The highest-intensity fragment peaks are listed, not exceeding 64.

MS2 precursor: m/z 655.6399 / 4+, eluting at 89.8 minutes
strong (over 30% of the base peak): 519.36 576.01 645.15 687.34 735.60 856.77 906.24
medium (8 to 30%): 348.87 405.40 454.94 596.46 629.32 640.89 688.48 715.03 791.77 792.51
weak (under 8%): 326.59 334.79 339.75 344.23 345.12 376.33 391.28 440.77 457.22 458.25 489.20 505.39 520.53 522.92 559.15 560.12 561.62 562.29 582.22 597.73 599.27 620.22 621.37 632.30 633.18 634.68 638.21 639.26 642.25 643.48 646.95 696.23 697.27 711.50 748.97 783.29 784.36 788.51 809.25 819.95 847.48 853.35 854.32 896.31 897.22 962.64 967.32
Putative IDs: {"[+229.1629]-DLTHLVEIYDFK[+229.1629]PTLK[+229.1629]": "confident"}
Modifications: a TMT 6/10/11-plex tag on the N-terminus, a TMT 6/10/11-plex tag on K12 and a TMT 6/10/11-plex tag on K16
Calculated monoisotopic mass: 2618.5292 Da
Precursor mass error: +0.5 ppm
Backbone bonds with an ion: 9 of 15
Protein: R3H and coiled-coil domain-containing protein 1 (R3hcc1, Q8BSI6)
Protein positions: 362-377
Taxon: Mus musculus
Fragment ions: 376.33 y1, 687.34 y4, 596.46 y6++, 735.60 y8++, 791.77 y9++, 856.77 y10++, 906.24 y11++, 962.64 y12++, 348.87 b4++, 405.40 b5++, 454.94 b6++, 519.36 b7++, 576.01 b8++, 715.03 b10++, 788.51 b11++, 645.15 b12+++, 688.48 y4 iso1

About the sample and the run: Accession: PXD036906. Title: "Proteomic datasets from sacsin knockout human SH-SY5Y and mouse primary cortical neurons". Sample from Mus musculus. The enzyme used for digestion was trypsin. Fragmentation technique: CID. Expect fragment mass errors of up to 0.5 m/z.